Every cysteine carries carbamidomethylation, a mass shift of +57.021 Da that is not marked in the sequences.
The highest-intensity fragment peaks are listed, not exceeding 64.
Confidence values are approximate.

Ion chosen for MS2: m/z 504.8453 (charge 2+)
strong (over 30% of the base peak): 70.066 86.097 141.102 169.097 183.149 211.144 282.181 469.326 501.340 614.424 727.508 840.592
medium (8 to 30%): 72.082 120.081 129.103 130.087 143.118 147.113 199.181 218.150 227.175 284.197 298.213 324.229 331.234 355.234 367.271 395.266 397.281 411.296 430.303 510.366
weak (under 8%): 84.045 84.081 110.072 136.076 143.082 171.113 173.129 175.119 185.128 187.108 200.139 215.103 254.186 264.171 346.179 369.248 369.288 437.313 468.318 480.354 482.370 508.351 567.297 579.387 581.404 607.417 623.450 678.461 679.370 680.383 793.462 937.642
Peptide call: APLIIAVIAK (prob. 99%)
Modified residues: none
Formula: C49H89N11O11
Theoretical neutral mass: 1007.6743 Da
Error: +1.7 ppm
What each peak is: 70.066 P immonium; 72.082 V immonium; 84.081 K-NH3 immonium; 86.097 L/I immonium; 129.103 y1-H2O+; 130.087 y1-NH3+; 141.102 a2+; 143.118 int(AV-CO); 147.113 y1+; 169.097 b2+; 171.113 int(AV); 183.149 int(PL-CO); 185.128 int(IA); 199.181 int(LI-CO); 200.139 y2-H2O+; 211.144 int(PL); 218.150 y2+; 227.175 int(LI); 254.186 a3+; 264.171 b3-H2O+; 282.181 b3+; 284.197 int(IAV); 298.213 int(IIA); 324.229 int(PLI); 331.234 y3+; 355.234 int(AVIA); 367.271 a4+; 395.266 b4+; 397.281 int(IIAV); 411.296 int(LIIA); 430.303 y4+; 437.313 int(PLII); 469.326 y9++; 480.354 a5+; 501.340 y5+; 508.351 b5+; 579.387 b6+; 607.417 int(PLIIAV); 614.424 y6+; 678.461 b7+; 727.508 y7+; 840.592 y8+; 937.642 y9+

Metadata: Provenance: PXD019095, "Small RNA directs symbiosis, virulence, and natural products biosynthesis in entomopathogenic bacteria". Sample from Photorhabdus laumondii. Protease for the digest: trypsin. What were the spectra measured on? Q Exactive.